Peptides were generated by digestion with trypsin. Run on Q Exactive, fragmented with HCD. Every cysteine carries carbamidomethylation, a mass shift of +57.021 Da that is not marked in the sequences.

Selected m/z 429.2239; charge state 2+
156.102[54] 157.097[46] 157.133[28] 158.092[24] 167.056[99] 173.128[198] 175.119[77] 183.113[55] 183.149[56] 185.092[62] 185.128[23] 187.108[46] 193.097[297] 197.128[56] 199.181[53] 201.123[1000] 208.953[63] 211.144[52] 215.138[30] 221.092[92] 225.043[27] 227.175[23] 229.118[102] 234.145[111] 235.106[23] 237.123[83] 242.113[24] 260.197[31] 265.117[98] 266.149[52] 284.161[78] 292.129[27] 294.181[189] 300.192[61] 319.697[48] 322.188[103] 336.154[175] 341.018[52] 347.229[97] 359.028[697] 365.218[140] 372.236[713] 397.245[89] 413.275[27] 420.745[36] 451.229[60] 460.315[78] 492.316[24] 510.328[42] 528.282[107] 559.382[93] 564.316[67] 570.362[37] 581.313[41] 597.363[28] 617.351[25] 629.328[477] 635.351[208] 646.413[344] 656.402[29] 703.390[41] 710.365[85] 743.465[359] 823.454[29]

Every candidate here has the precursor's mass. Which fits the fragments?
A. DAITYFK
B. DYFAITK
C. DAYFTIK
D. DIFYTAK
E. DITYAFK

Answer: E, DITYAFK. Ion matches (b and y): 1 for A, 0 for B, 1 for C, 2 for D and 5 for E.

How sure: 90%
Fragment matches: 201.123 a2, 229.118 b2, 294.181 y2, 336.154 TYA internal, 365.218 y3, 528.282 y4, 629.328 y5